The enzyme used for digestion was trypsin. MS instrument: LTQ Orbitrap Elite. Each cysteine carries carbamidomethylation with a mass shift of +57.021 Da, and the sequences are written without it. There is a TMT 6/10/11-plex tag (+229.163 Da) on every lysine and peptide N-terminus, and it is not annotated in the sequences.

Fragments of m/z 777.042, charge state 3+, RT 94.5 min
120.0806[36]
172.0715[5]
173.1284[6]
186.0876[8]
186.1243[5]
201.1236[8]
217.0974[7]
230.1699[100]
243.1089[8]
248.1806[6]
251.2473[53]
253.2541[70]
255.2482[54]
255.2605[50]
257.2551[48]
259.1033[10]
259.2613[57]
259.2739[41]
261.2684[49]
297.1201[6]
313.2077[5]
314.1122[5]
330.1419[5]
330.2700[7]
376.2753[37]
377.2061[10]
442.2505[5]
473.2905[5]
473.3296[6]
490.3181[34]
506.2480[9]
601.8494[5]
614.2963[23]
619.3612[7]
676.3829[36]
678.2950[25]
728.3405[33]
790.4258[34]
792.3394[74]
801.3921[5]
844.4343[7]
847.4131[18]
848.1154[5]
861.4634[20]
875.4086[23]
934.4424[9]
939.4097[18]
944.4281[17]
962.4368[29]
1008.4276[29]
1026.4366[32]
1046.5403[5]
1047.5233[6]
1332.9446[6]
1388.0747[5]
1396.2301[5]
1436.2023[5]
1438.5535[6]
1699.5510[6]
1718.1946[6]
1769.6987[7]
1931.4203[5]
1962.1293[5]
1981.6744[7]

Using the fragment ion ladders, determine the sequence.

Precursor neutral mass is 2328.104 Da (m/z 777.042, charge state 3+).

y ladder from the C-terminus, baseline water + proton = 19.018:
y1 376.2753: +357.2575 = K(+229.16)
y2 490.3181: +114.0428 = N
y3 619.3612: +129.0431 = E
y4 676.3829: +57.0217 = G
y5 790.4258: +114.0429 = N
y6 861.4634: +71.0376 = A
y8 1046.5403: +185.0769 = perhaps A + N, or G + Q (order unknown)
Gap from the last y ion to MH+: 1282.57 = a gap, not read here

b series | from N-terminus | start H+ (1.007):
b1 377.2061: +376.1988 = M(+15.99) with the terminal +229.16
b2 506.2480: +129.0419 = E
b4 678.2950: +172.0470 = perhaps D + G (order unknown)
b5 792.3394: +114.0444 = N
b6 939.4097: +147.0703 = F
b7 1026.4366: +87.0269 = S

Joining the ladders at b 1026.4366 and y 1046.5403: 257.14 = perhaps R + T (order unknown)

That gives M(ox)E(172.0470 Da)NFS(257.14 Da)(185.0769 Da)ANGENK; these steps do not settle the rest.

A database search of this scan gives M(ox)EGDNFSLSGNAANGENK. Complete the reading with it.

172.0470: GD, 172.048 by calculation
257.14: LSG, 257.138 by calculation
185.0769: NA, 185.080 by calculation
The peptide's calculated mass is 2328.106 Da.

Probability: 99%
Peaks accounted for: intact tag 230.17; b5 792.34; y1 376.28; y4 676.38; F immonium 120.08; y2 490.32; y5 790.43; b5-CH4SO 728.34; b7 1026.44; b7-CH4SO 962.44; b7-H2O 1008.43; b4 678.30; b4-CH4SO 614.30; y15-NH3^2+ 875.41; y6 861.46; b6 939.41; int SGN 259.10; b1 377.21; b2 506.25; int GNA 243.11; y6-NH3 844.43; y3 619.36; y8 1046.54; b2-CH4SO 442.25; int SGNA 330.14; y2-NH3 473.29